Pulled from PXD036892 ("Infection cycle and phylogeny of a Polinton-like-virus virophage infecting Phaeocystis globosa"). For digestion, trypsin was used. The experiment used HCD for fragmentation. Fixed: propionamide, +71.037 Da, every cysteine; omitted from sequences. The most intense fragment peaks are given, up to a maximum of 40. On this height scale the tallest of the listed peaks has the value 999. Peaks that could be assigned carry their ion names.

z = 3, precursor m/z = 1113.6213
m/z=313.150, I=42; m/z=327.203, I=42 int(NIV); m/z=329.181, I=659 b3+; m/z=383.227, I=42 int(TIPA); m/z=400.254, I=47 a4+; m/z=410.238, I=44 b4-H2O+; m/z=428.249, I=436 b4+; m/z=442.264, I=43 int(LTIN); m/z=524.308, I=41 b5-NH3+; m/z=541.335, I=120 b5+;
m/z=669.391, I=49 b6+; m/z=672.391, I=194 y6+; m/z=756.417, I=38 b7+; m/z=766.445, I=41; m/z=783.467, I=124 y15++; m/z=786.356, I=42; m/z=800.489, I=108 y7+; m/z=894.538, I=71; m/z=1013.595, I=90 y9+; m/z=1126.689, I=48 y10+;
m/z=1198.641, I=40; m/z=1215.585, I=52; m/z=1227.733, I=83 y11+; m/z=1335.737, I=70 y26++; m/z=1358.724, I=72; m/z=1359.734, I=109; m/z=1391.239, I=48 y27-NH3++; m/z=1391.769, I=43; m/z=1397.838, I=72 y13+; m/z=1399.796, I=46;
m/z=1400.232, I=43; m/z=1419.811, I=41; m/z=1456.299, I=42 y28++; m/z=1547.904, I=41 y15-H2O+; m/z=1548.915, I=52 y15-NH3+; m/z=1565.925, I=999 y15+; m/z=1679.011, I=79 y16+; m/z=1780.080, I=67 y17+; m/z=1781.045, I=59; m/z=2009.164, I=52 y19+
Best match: TNIVIQSTSGTEVTQTIPAGLTINVKPTDVIK - high
PTMs: none; Molecular formula: C146H252N38O50; Calculated monoisotopic mass: 3337.8345 Da; Error: +2.3 ppm; Share of listed intensity explained: 84%; Cleavages seen: 15 of 31; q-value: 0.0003; Source protein: Cytochrome f (petA, R9ZVG4); Protein positions: 219-250; Measured neutral mass: 3337.842 Da; Order not fixed by the main ion series: T1-I3, T8-V13, T14-Q15, P18-A19, G20-L21, N24-V25, P27-K32